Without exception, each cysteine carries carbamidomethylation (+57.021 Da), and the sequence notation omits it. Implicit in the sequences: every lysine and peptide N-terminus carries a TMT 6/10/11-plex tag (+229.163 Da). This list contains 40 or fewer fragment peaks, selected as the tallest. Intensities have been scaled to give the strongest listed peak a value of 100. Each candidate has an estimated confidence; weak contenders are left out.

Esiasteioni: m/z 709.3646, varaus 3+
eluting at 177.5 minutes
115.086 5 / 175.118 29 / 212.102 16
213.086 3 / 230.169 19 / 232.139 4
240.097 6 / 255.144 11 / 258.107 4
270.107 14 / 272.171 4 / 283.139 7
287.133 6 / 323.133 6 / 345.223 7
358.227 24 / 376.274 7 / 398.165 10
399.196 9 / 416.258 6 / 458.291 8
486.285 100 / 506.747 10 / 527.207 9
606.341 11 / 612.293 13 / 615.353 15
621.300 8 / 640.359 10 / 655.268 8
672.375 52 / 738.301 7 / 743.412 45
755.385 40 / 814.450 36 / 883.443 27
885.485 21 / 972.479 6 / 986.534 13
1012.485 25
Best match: QQPGDQEQTAAAGGAAAAVR [99%]
Modified residues: only the fixed ones | Calculated monoisotopic mass: 2125.0715 Da | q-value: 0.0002 | Precursor neutral mass: 2125.072 Da | Order not fixed by the main ion series: P3-G4, G14-A16, A18-V19
Assignments: 486.285 is b2, 672.375 is y8, 743.412 is y9, 755.385 is b5, 814.450 is y10, 175.118 is y1, 883.443 is b6, 1012.485 is b7, 358.227 is b1, 885.485 is y11, 230.169 is whole tag, 615.353 is y7, 270.107 is int. PGD, 986.534 is y12, 398.165 is int. QPGD, 640.359 is b4, 527.207 is int. PGDQE, 655.268 is int. PGDQEQ, 458.291 is a2, 283.139 is int. QPG, 345.223 is y3, 416.258 is y4, 240.097 is int. QE-18, 258.107 is int. QE

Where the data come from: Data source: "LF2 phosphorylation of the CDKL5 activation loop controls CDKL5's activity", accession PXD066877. Source organism: Chlamydomonas reinhardtii. The study asks how the kinase CDKL5 (LF5) is activated by LF2 and how its loss changes cilia in Chlamydomonas. Purified flagella from wild type and lf5 mutant cells, along with CDKL5 mutant and rescued strains, were compared by TMT-labelled proteomics and phosphoproteomics. Each run holds a TMT mix of several strains. Recorded for this sample: method: TMT 6-plex, Q Exactive Plus. The protease here was trypsin. Tandem mass spectra were obtained by HCD.